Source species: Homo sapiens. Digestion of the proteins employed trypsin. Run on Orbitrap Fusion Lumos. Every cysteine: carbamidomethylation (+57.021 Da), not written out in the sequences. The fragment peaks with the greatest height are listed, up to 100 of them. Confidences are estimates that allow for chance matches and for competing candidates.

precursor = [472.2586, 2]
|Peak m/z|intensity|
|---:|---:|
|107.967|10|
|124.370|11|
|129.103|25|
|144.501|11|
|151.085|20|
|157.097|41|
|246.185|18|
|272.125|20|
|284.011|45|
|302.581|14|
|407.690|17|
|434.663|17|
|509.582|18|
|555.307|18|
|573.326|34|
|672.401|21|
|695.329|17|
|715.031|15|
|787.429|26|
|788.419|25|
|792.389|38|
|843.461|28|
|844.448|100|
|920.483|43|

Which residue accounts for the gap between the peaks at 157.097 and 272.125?
Delta = 115.028; match: aspartate (D) (residue mass 115.027).

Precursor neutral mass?
942.503 Da, the result of (m/z minus 1.00728) times 2.

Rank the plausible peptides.
VGDVTPQ(+0.98)VK (confidence 95%)

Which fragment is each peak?
a2 129.103
b2 157.097
y2 246.185
b3 272.125
y5-H2O 555.307
y5 573.326
y6 672.401
y7 787.429
y8 844.448

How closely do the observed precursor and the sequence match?
Calculation gives m/z 472.2584, hence an error of +0.5 ppm.

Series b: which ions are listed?
b2 and b3.

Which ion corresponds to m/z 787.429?
For m/z 787.429, the assignment is y7: the last 7 residues (DVTPQVK), charge 1+.

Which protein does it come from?
Treacle protein (TCOF1, Q13428), residues 245 to 253.